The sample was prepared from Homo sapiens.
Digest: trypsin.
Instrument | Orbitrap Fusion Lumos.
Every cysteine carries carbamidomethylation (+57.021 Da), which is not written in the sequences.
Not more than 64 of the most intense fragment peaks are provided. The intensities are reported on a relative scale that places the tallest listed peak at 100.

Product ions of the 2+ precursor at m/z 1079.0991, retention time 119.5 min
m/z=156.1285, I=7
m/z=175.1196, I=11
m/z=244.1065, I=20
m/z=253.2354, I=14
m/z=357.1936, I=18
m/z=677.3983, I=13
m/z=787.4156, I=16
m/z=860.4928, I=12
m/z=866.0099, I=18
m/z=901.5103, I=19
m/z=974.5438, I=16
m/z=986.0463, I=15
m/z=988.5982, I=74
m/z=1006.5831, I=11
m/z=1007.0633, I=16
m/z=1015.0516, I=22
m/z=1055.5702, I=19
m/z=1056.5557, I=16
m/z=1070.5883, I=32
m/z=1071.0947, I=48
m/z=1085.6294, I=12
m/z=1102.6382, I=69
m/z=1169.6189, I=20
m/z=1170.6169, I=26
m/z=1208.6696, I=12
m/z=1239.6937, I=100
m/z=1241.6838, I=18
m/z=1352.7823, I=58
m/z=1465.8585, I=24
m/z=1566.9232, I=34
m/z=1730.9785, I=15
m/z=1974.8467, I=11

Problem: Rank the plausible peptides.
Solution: WGLAYTLLHNPTLQVFRK
Probability: 99%
Other candidates: none

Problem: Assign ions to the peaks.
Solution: y5 = 677.40, y8 = 988.60, y9 = 1102.64, y10 = 1239.69, y11 = 1352.78, y12 = 1465.86, y13 = 1566.92, y17 2+ = 986.05, b2 = 244.11, b3 = 357.19, b9 = 1055.57, b10 = 1169.62, y9-NH3 = 1085.63, b7-H2O = 787.42, p-NH3 2+ = 1070.59, p-NH3 2+ isotope = 1071.09, b10 isotope = 1170.62

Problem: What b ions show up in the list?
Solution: b2, b3, b9 and b10.